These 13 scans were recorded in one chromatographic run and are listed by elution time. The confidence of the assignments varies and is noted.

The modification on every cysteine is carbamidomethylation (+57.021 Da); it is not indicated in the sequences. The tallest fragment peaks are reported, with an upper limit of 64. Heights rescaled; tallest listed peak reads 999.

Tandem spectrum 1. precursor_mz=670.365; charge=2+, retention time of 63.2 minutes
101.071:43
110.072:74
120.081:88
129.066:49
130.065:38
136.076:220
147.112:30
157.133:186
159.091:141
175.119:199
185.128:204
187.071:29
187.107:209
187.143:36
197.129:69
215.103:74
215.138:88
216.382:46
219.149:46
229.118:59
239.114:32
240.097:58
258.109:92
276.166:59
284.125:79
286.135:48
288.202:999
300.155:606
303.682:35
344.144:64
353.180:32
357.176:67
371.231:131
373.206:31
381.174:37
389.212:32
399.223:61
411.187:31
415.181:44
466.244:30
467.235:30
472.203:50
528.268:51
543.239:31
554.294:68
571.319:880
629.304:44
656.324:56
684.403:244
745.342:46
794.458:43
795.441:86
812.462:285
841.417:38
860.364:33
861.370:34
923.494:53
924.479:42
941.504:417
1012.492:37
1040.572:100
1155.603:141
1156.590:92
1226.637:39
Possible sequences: {"LADVEQIPADIR": "99%"}
Bond coverage: 9 of 11
Protein match: Superoxide dismutase [Mn/Fe] (sodA, P09738)
Position in protein: 57-68
Residues whose order the peaks leave open: P8-D10
Identified fragments: Imm-Q 101.071, a2 157.133, y1 175.119, b2 185.128, AD internal 187.071, DV-CO internal 187.107, DV internal 215.103, VE internal 229.118, EQ-H2O internal 240.097, EQ internal 258.109, PAD internal 284.125, y2 288.202, b3 300.155, DVE internal 344.144, VEQ internal 357.176, a4 371.231, b4 399.223, ADVE internal 415.181, DVEQ internal 472.203, b5 528.268, y5-NH3 554.294, y5 571.319, b6 656.324, y6 684.403, y7-H2O 794.458, y7-NH3 795.441, y7 812.462, y8-H2O 923.494, y8-NH3 924.479, y8 941.504, y9 1040.572, y10 1155.603, y11 1226.637

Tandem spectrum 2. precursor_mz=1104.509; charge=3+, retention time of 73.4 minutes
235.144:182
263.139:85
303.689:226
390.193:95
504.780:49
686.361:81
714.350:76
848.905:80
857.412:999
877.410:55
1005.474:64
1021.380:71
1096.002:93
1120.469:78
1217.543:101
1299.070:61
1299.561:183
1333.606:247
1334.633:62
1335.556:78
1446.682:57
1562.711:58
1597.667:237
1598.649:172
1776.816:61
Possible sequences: {"YVLSNHYQDTNFDPYGSEGDRLSQTTFR picked at isotope +1": "90%"}
Bond coverage: 7 of 27
Protein match: Dipeptidase (IGS65_001815, A0AAX1K648)
Position in protein: 283-310
Residues whose order the peaks leave open: Y1-V2, L3-H6, T10-D13, P14-D20, R21-R28
Identified fragments: a2 235.144, b2 263.139, y8++ 504.780, a6 686.361, b6 714.350, y15-NH3++ 848.905, y15++ 857.412, b7 877.410, b8 1005.474, y19++ 1096.002, y21++ 1217.543, y22++ 1299.070, y22++ M+1 1299.561, b13 1597.667

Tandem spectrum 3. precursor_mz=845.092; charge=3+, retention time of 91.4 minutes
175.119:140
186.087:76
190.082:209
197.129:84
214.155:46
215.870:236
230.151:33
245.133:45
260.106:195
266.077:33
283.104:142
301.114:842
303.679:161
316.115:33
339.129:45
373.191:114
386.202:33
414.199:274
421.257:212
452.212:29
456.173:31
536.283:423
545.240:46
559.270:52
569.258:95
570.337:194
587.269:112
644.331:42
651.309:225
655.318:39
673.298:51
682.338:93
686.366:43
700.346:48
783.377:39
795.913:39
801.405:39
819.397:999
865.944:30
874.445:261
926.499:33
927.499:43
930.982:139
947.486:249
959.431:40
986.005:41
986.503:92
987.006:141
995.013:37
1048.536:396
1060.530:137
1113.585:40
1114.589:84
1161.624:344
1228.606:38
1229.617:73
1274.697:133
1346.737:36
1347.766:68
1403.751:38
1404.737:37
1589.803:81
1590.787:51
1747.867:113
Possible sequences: {"DGQIMQIGTGEEILTKPAN(+0.98)DFVR": "99%"}
Bond coverage: 16 of 22
Protein match: Quaternary amine transport ATP-binding protein (IGS65_002935, A0AAX1K3U8)
Position in protein: 239-261
Residues whose order the peaks leave open: D1-Q3, G8-T9, G10-E11, P17-A18, F21-V22
Identified fragments: y1 175.119, GQ internal 186.087, TK internal 230.151, IM internal 245.133, MQ internal 260.106, b3-H2O 283.104, b3 301.114, GEE internal 316.115, QIM internal 373.191, a4 386.202, b4 414.199, y3 421.257, y4 536.283, b5 545.240, y5 651.309, b6 673.298, y7 819.397, y16-NH3++ 865.944, y16++ 874.445, y17++ 930.982, y8 947.486, y18-H2O++ 986.005, y18-NH3++ 986.503, y18-NH3++ M+1 987.006, y18++ 995.013, y9 1048.536, y19++ 1060.530, y10 1161.624, y11 1274.697, y12 1403.751, y14 1589.803, y16 1747.867

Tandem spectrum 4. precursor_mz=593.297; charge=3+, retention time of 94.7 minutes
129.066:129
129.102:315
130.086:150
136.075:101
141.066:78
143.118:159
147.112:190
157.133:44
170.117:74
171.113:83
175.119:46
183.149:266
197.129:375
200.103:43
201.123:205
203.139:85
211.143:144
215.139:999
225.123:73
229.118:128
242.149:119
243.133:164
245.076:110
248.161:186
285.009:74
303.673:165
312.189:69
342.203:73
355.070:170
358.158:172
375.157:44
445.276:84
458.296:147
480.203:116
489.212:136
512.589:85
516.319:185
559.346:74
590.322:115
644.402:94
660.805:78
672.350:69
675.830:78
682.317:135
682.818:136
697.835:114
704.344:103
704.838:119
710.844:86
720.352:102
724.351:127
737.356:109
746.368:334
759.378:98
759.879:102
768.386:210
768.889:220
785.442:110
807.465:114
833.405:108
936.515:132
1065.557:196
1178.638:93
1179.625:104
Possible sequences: {"ELPLEEVEIETPITK and a calcium ion in place of two protons (+37.947 Da), position not fixed by the fragments": "40%"}
Identified fragments: y1-H2O 129.102, y1-NH3 130.086, y1 147.112, a2 215.139, b2-H2O 225.123, b2 243.133, y2 248.161, a3 312.189, VEI internal 342.203, EVE internal 358.158, y4 458.296, y13+++ 512.589, y5 559.346, y12-H2O++ 710.844, y13-H2O++ 759.378, y13-H2O++ M+1 759.879, y13++ 768.386, y13++ M+1 768.889

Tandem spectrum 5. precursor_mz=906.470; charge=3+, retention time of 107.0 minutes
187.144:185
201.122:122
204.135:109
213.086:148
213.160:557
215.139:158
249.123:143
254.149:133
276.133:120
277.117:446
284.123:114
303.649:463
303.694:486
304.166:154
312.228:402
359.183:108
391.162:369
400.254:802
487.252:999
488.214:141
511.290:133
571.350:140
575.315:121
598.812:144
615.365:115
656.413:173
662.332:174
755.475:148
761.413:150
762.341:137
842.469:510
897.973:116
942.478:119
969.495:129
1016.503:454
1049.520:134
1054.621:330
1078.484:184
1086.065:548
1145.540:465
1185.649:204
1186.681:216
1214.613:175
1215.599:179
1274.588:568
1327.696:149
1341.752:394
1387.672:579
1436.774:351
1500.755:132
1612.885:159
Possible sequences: {"GVFENPDFQAGTIGVMDAIVKQPGVK": "90%"}
Bond coverage: 10 of 25
Protein match: Phosphoglycerate kinase (pgk, Q8DVV2)
Position in protein: 324-349
Residues whose order the peaks leave open: G1-F3, E4-N5, P6-Q9, G11-I13, G14-V15, D17-I19, K21-Q22, P23-K26
Identified fragments: PGV internal 254.149, b3 304.166, FEN internal 391.162, y4 400.254, FENP internal 488.214, y5-NH3 511.290, y6 656.413, y7 755.475, y17++ 842.469, y10 1054.621, y21++ 1086.065, y11 1185.649, y13 1341.752, y16 1612.885

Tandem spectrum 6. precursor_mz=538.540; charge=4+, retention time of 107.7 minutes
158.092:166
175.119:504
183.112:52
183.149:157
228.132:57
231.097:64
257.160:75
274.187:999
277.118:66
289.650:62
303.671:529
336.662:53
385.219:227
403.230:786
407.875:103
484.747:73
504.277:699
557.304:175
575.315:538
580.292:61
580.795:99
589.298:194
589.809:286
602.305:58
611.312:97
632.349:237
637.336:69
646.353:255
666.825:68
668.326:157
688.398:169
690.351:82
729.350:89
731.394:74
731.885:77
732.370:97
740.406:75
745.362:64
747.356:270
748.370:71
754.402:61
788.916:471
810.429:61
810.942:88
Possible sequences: {"LKFEGLIEPIILGDATEVR, carrying a calcium ion in place of two protons (+37.947 Da) at an undetermined site": "90%"}
Protein match: Phosphate acetyltransferase (pta, A0AAX1K515)
Position in protein: 38-56
Identified fragments: y1-NH3 158.092, y1 175.119, TE internal 231.097, y2-NH3 257.160, y2 274.187, FE internal 277.118, y3-H2O 385.219, y3 403.230, b8++ 484.747, y4 504.277, b5-H2O 557.304, b5 575.315, b10-H2O++ 580.795, b10++ 589.809, b11-H2O++ 637.336, b11++ 646.353, y12-H2O++ 666.825, b6 688.398, y6 690.351, y7-H2O 729.350, b13++ 731.394, y13++ 732.370, y7 747.356, b14++ 788.916

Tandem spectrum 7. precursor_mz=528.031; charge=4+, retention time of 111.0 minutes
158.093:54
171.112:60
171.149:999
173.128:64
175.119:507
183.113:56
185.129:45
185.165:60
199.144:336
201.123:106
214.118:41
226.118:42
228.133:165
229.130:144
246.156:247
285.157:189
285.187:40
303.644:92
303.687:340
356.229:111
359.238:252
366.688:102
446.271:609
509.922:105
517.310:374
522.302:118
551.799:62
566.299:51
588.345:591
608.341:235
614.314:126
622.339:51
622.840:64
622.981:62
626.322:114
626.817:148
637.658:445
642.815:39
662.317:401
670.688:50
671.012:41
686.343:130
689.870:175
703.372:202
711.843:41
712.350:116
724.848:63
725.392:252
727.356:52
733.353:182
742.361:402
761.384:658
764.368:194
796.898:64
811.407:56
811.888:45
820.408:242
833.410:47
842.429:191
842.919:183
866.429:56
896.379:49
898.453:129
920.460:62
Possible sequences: none found

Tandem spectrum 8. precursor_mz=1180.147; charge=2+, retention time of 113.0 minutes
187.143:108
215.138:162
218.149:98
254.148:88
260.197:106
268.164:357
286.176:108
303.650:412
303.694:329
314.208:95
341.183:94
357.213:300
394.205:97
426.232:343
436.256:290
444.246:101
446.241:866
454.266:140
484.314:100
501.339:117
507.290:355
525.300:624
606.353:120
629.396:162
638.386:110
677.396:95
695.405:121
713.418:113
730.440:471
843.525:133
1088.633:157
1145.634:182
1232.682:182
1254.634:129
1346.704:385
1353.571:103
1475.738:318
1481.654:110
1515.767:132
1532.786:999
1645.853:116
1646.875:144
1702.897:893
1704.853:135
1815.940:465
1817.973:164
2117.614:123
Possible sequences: {"ATLASVLGLGENSGGSTLTQQLLK picked at isotope +1": "99%"}
Bond coverage: 15 of 23
Protein match: Penicillin-binding protein PBP1B (pbp1b, A0AAX1K2I8)
Position in protein: 158-181
Residues whose order the peaks leave open: A1-L3, V6-L7, G10-E11, G15-T17, Q21-L22, L23-K24
Identified fragments: TL-CO internal 187.143, TL internal 215.138, y2 260.197, b3-H2O 268.164, b3 286.176, b4 357.213, b5-H2O 426.232, b5 444.246, y4-NH3 484.314, y4 501.339, b6-H2O 525.300, y5 629.396, b7-H2O 638.386, b8-H2O 695.405, b8 713.418, y6 730.440, y7 843.525, y10 1088.633, y11 1145.634, y12 1232.682, y13 1346.704, b17 1515.767, y15 1532.786, y16 1645.853, y17 1702.897

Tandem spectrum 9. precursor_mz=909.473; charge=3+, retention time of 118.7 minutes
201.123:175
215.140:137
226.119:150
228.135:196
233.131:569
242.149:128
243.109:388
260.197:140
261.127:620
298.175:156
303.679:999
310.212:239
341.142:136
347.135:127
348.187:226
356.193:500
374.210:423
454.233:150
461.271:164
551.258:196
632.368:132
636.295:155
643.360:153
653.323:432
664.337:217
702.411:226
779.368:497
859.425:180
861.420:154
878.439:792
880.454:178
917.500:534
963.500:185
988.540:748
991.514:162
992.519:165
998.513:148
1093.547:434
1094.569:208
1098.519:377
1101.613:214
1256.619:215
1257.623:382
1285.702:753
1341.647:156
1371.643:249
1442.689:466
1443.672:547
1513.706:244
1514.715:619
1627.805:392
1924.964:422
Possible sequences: {"M(+15.99)LLNQIAPSILAADYANFESELKR picked at isotope +3": "40%", "M(+15.99)LLN(+0.98)QIAPSILAADYANFESELKR picked at isotope +2": "30%", "M(+15.99)LLNQIAPSILAADYAN(+0.98)FESELKR picked at isotope +2": "10%", "M(+15.99)LLNQ(+0.98)IAPSILAADYANFESELKR picked at isotope +2": "10%"}
The extra dalton could be deamidation or an isotope peak.
Protein match: Ribulose-phosphate 3-epimerase (rpe, A0AAX1K1K1)
Position in protein: 1-24
Identified fragments under the best match: a2 233.131, b2 261.127, PSI internal 298.175, b3-CH4SO 310.212, b3-H2O 356.193, b3 374.210, y5 632.368, b8-NH3 880.454, y9 1093.547, y10 1256.619, y10 M+1 1257.623, y11 1371.643, y12 1442.689, y13 1513.706, y13 M+1 1514.715

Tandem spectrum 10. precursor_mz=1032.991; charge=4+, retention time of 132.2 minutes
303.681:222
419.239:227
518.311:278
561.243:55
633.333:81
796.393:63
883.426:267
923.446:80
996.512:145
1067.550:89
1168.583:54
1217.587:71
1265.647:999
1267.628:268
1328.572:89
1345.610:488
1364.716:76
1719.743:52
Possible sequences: {"QVFRDNQQEAEPNYWIEDDSWLVPTAISYDVPFR picked at isotope +1": "85%"}
Bond coverage: 11 of 33
Protein match: Alpha-1,4 glucan phosphorylase (glgP, A0AAX1K2T9)
Position in protein: 138-171
Residues whose order the peaks leave open: Q1-E11, P12-L22, P32-R34
Identified fragments: y3 419.239, y4 518.311, PNYW internal 561.243, y5 633.333, y6 796.393, y7 883.426, y8 996.512, y9 1067.550, y10 1168.583, y11 1265.647, b11-NH3 1328.572, b11 1345.610, y12 1364.716

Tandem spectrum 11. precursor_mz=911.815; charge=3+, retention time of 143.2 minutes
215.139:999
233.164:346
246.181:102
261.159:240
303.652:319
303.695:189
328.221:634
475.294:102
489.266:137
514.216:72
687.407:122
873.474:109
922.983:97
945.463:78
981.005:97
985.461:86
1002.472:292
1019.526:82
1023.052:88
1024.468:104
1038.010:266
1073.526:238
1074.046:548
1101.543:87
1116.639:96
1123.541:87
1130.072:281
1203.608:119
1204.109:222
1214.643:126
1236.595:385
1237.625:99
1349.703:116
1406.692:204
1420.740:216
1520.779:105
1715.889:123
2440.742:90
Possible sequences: {"TLLFIADDEPVVALLVGNDQVNEVK and a sodium ion in place of a proton (+21.982 Da), position not fixed by the fragments": "90%"}
Protein match: Proline--tRNA ligase (proS, Q8DSJ9)
Position in protein: 318-342
Identified fragments: b2 215.139, LF-CO internal 233.164, y2 246.181, LF internal 261.159, b3 328.221, b4 475.294, y4 489.266, y17++ 922.983, y9 1024.468, y19++ 1038.010, y20++ 1073.526, y10 1123.541, y21++ 1130.072, y22++ 1203.608, y22++ M+1 1204.109, b11 1214.643, y11 1236.595, y12 1349.703, y13 1420.740

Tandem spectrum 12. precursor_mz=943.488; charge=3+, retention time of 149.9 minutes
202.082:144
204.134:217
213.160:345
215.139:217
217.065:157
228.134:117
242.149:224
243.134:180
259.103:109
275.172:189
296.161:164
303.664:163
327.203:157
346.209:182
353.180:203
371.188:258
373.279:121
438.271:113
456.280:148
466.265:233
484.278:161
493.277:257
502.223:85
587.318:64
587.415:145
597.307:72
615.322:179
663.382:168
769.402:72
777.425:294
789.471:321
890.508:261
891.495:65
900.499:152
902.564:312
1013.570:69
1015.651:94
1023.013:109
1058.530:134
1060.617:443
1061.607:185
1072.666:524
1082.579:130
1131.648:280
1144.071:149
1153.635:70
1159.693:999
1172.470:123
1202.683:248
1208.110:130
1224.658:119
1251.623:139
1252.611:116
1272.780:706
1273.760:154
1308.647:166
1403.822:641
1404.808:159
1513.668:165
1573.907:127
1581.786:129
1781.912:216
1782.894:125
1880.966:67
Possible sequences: {"VINSGATAAYVAEDELAAGLLNGLFAAGK, carrying a sodium ion in place of a proton (+21.982 Da) at an undetermined site": "90%"}
Protein match: Catabolite control protein A (ccpA, O07329)
Position in protein: 236-264
Identified fragments: y2 204.134, b2 213.160, AGL internal 242.149, NSG internal 259.103, y3 275.172, b3 327.203, y4 346.209, y5 493.277, y7 663.382, y8 777.425, y9 890.508, y11 1060.617, y12 1131.648, y23++ 1144.071, y13 1202.683, y25++ 1208.110, y26++ 1251.623, y27++ 1308.647, b15 1513.668, y18 1781.912, y19 1880.966

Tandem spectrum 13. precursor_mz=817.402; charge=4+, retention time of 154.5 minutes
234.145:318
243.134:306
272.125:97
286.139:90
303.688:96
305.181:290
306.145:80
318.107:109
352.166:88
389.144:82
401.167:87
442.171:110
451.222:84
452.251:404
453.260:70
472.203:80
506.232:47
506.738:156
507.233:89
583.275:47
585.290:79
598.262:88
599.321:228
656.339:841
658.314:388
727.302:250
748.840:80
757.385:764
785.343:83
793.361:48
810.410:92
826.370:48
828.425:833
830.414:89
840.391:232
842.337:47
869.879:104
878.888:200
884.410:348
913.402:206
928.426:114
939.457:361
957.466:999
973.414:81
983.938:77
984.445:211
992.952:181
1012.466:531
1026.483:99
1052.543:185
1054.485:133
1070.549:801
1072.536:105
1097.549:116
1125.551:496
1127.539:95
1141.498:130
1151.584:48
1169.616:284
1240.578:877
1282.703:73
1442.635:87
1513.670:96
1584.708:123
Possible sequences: {"VSAERDPEQIDW(+15.99)AADGVEIVLEATGFFASK": "70%"}
Identified fragments: y2 234.145, EI internal 243.134, DGV internal 272.125, GVE internal 286.139, y3 305.181, TGF internal 306.145, DW(+15.99) internal 318.107, GFF internal 352.166, DW(+15.99)A internal 389.144, DGVE internal 401.167, y4 452.251, b9++ 506.738, PEQID internal 583.275, y5 599.321, y6 656.339, b6 658.314, b13-NH3++ 748.840, y7 757.385, PEQIDW(+15.99) internal 785.343, y8-H2O 810.410, y8 828.425, b16-H2O++ 869.879, b16++ 878.888, b8 884.410, b17++ 928.426, y9-H2O 939.457, y9 957.466, b18-H2O++ 983.938, b18++ 992.952, b9 1012.466, y10-H2O 1052.543, y10 1070.549, a10 1097.549, b10 1125.551, y11 1169.616, b11 1240.578, y12 1282.703

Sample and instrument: Derived from Streptococcus mutans serotype C. Sample details: material: cytoplasmic membrane; medium: Terleckyj defined medium; genotype: wild type. Enzyme used for proteolysis: trypsin. The instrument in this experiment was Q Exactive HF.